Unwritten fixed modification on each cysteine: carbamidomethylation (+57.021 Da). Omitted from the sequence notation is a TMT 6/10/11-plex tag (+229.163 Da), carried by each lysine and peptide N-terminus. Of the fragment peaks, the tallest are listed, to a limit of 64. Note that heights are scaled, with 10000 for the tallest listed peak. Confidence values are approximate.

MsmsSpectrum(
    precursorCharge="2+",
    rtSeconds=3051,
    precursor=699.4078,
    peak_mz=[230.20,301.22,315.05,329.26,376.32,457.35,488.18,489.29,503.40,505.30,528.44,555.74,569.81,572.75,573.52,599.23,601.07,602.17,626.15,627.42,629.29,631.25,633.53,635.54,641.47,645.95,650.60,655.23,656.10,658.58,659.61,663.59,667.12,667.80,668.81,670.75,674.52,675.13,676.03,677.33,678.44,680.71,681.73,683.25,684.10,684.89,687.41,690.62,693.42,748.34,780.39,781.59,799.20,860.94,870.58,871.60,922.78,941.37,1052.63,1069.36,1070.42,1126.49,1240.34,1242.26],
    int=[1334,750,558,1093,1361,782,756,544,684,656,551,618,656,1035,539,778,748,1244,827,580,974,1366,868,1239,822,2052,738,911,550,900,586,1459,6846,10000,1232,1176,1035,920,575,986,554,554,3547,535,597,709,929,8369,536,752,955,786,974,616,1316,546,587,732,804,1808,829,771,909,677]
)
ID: VQAAGLGTQAPR
Confidence in the match: 0.99
Chemical formula: C57[13C]4H105N18[15N]O18; Calculated monoisotopic mass: 1396.7990 Da; Error: +1.5 ppm; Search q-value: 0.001; Neutral mass: 1396.801 Da; Order taken from the database: G5-L6, G7-A10, P11-R12
Peak assignments:
629.29 → y6
799.20 → y8 +GL
870.58 → y9 +A
941.37 → y10 +A
1069.36 → y11 +Q
329.26 → b1 +V
457.35 → b2 +Q
528.44 → b3 +A
599.23 → b4 +A
1126.49 → b10
1052.63 → y11-NH3
301.22 → a1
690.62 → parent-H2O(2+)
871.60 → y9 iso1
1070.42 → y11 iso1

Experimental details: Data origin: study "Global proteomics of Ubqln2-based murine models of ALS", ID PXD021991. The study covers Homo sapiens and Mus musculus. Sample details: material: hippocampus; tmt channels: Ubqln2 knockout and wild type littermates mixed; method: TMT10-plex SPS-MS3, Orbitrap Fusion; fraction: 6. The digesting enzyme was trypsin. Frag. method: CID. Fragment tolerance: 0.5 m/z.